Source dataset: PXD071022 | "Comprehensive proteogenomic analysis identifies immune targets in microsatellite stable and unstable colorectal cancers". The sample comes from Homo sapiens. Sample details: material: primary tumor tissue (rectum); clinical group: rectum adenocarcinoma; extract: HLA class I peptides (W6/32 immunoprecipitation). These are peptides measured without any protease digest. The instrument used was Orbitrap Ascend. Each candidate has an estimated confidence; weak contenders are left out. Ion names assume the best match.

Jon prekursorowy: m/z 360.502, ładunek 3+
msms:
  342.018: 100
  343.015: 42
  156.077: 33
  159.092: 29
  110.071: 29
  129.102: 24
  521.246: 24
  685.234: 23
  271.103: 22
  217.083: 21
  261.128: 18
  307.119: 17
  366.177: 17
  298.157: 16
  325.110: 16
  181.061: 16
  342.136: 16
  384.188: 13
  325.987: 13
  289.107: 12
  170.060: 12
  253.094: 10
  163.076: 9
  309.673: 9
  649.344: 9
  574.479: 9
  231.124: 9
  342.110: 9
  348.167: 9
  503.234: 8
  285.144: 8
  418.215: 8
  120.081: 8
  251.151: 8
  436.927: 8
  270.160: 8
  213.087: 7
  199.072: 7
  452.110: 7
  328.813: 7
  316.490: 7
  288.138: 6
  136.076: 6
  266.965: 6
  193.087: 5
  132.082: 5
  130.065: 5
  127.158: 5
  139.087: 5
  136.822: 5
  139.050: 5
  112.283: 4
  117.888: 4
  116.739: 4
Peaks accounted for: imm. H = 110.071, y1 = 156.077, imm. W = 159.092, a2 = 217.083, y2-H2O = 253.094, y4++ = 261.128, y2 = 271.103, y3-H2O = 366.177, y3 = 384.188, y6++ = 418.215, y4-H2O = 503.234, y4 = 521.246, y5 = 649.344
Proposed peptide: DEWKHLDH
ID confidence: confident
Modifications: none
Chemical formula: C48H66N14O15
Matched intensity: 33%
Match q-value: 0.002
From protein: Protein CBFA2T2 (CBFA2T2, O43439)
Taxon: Homo sapiens
Precursor neutral mass: 1078.484 Da